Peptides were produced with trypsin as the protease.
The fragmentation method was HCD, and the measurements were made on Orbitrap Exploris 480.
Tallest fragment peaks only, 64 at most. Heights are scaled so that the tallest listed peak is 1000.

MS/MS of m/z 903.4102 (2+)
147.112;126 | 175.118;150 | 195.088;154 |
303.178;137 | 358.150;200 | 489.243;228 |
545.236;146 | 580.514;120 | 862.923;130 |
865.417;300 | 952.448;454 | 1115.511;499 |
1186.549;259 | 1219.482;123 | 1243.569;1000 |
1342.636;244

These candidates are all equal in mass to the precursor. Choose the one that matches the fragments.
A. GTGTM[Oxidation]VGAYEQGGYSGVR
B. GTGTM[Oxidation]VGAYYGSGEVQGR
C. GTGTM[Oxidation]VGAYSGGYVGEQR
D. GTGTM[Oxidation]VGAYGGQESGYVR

C = GTGTM[Oxidation]VGAYSGGYVGEQR. Counting the matched b and y ions gives 6 for A, 6 for B, 9 for C and 6 for D.

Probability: 99%
Fragment matches: y1 = 175.118; y2 = 303.178; y4 = 489.243; b6-H2O = 545.236; y8 = 865.417; y9 = 952.448; y10 = 1115.511; y11 = 1186.549; y12 = 1243.569; y13 = 1342.636